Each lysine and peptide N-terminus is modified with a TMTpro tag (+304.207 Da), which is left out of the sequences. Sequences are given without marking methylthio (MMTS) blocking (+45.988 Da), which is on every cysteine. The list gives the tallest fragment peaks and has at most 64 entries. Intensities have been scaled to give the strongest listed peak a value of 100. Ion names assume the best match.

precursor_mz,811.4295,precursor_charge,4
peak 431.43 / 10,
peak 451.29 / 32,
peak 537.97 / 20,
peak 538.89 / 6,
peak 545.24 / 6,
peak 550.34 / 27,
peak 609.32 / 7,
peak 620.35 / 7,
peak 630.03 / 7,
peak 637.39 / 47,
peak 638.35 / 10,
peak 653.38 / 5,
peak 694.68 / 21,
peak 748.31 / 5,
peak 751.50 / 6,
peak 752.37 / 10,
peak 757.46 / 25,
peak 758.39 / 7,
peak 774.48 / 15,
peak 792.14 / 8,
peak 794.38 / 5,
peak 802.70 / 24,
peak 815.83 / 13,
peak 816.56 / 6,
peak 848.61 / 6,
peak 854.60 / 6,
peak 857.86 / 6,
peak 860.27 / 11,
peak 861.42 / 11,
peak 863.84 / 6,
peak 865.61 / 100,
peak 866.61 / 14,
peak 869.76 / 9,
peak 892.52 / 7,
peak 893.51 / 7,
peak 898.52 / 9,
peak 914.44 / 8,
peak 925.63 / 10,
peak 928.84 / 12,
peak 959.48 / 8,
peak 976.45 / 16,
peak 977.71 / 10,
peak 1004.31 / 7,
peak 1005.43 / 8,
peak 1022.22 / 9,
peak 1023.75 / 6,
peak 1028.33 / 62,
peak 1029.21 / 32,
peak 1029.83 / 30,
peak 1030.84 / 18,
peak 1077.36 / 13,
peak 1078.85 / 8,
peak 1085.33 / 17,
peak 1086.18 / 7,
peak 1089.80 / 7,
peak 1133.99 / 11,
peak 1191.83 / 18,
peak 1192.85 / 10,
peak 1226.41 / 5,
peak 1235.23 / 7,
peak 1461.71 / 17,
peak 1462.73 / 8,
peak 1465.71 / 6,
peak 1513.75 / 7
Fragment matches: y_1 = 451.29; y_2 = 550.34; y_3 = 637.39; y_4 = 774.48; y_5++ = 431.43; y_6 = 976.45; y_7++ = 545.24; y_11 = 1513.75; y_14++ = 928.84; y_17++ = 1085.33; b_4++ = 537.97; b_6++ = 630.03; b_7++ = 694.68; b_8++ = 751.50; b_9++ = 815.83; b_10++ = 865.61; b_11++ = 914.44; b_14++ = 1077.36; b_15++ = 1133.99; b_16++ = 1191.83; b_17++ = 1235.23; b_18+++ = 869.76; b_19+++ = 898.52; y_3-NH3 = 620.35; y_6-NH3 = 959.48; y_11++ or y_4-NH3 = 757.46; y_3 isotope = 638.35
Putative IDs:
1) TCSKPSENEVPQQAIDSHSVK (confidence 0.99)
PTMs: only the fixed ones; Formula: C119[13C]21H231N31[15N]6O45S2; Monoisotopic mass: 3241.6893 Da; Precursor mass error: -0.1 ppm; Explained intensity: 53%; Bonds covered: 14 of 20; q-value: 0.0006; From protein: Transforming acidic coiled-coil-containing protein 1 (TACC1, O75410); Location: 113-133; Species: Homo sapiens

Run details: Material from Homo sapiens was analysed. The study used BioID proximity labelling to identify proteins near the receptor tyrosine kinase ALK in neuroblastoma cells. Cells expressing inducible ALK-BirA* fusions were stimulated with ALKAL ligands with or without the ALK inhibitor lorlatinib. Biotinylated proteins were pulled down and quantified by TMT multiplexing. The sample: strain: neuroblastoma cell line expressing inducible ALK-BirA*; material: cells; extract: streptavidin pull-down of biotinylated proteins. Digestion: trypsin. Fragmentation: CID; instrument: Orbitrap Fusion Lumos. Fragment tolerance: 0.5 m/z.